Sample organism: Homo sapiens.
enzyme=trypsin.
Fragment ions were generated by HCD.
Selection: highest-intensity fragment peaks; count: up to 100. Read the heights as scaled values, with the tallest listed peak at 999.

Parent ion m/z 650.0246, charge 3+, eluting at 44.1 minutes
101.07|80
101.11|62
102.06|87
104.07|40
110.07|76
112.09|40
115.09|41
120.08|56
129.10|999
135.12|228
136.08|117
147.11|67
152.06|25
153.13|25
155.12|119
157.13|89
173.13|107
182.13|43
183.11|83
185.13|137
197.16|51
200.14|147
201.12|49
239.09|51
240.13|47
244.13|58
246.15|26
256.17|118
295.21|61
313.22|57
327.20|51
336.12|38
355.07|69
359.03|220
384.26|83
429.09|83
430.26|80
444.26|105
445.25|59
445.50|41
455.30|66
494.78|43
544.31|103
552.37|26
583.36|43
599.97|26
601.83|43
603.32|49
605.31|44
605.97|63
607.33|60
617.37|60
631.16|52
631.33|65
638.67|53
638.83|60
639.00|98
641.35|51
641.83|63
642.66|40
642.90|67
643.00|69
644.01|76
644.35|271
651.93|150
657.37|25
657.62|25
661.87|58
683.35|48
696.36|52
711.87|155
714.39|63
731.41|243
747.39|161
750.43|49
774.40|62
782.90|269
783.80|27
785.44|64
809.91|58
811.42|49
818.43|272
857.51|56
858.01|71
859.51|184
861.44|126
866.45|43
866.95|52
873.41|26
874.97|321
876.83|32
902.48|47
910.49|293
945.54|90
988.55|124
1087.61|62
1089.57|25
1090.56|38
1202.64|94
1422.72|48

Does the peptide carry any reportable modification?
Nope.

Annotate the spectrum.
y1 147.11, y5 617.37, y6 731.41, y7 859.51, y7 2+ 430.26, y8 988.55, y8 2+ 494.78, y9 1087.61, y9 2+ 544.31, y10 1202.64, y10 2+ 601.83, y11 2+ 683.35, y12 1422.72, y12 2+ 711.87, y13 2+ 747.39, y14 2+ 782.90, y15 2+ 818.43, y16 2+ 874.97, y17 2+ 910.49, y17 3+ 607.33, b2 200.14, b3 313.22, b4 384.26, b5 455.30, b7 583.36, b9 861.44, b11 1089.57, y1-H2O 129.10, y6-NH3 714.39, y14-NH3 2+ 774.40, y15-NH3 2+ 809.91, y16-NH3 2+ 866.45, b2-H2O 182.13, b2-NH3 183.11, b3-H2O 295.21, a1 101.11, prec-NH3 3+ 644.35, int(AL-CO) 157.13, int(AL) 185.13, int(ALA) 256.17, int(ALAA) 327.20, int(GYD) 336.12, immonium E 102.06, immonium R-NH3 112.09, immonium Y 136.08, y16-NH3 2+ iso1 866.95

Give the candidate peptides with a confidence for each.
KALAAAGYDVEKNNSRIK
ID confidence: 99%
Lower-ranked matches: n/a